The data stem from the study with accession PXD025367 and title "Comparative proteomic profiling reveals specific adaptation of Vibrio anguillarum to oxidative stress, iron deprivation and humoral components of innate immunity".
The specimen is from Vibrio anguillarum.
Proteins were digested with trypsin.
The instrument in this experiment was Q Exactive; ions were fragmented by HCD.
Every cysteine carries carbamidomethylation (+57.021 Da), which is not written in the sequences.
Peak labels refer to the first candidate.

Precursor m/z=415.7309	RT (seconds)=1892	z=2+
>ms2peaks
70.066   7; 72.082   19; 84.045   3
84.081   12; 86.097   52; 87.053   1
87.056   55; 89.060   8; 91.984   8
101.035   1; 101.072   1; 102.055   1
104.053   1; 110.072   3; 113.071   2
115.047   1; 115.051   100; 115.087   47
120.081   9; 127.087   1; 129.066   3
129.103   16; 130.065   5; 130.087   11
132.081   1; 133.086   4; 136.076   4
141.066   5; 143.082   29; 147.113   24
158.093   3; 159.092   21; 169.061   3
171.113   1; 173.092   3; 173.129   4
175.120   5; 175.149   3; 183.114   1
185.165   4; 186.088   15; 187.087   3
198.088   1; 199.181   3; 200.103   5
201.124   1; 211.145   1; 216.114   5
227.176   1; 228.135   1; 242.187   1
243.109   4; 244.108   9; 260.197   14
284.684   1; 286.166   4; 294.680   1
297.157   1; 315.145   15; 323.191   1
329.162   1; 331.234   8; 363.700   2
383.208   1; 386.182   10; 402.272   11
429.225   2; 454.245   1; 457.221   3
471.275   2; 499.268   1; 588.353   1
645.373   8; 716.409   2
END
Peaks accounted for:
b1: 115.05
a1: 87.06
imm. L/I: 86.10
int. AA-CO: 115.09
int. AA: 143.08
y1: 147.11
imm. W: 159.09
y1-H2O: 129.10
int. AGW: 315.15
b2: 186.09
y2: 260.20
imm. K-NH3: 84.08
y1-NH3: 130.09
y4: 402.27
int. AGWA: 386.18
int. GW: 244.11
y6: 645.37
y3: 331.23
int. GW-CO: 216.11
y5-NH3++: 286.17
b3: 243.11
a2: 158.09
int. AG: 129.07
y7: 716.41
y6++: 323.19
int. WAA: 329.16
int. AG-CO: 101.07
y2-H2O: 242.19
y5: 588.35
y5++: 294.68
Assignment: (+43.01)-AAGWAALK (probable, 90%)
Mods: carbamylation on the N-terminus
Molecular formula: C38H59N11O10
Precursor mass error: +3.1 ppm
Intensity explained: 78%
Cleavages seen: 7 of 7
Protein match: Ribose-5-phosphate isomerase A (rpiA, A0ABR9Z2J3)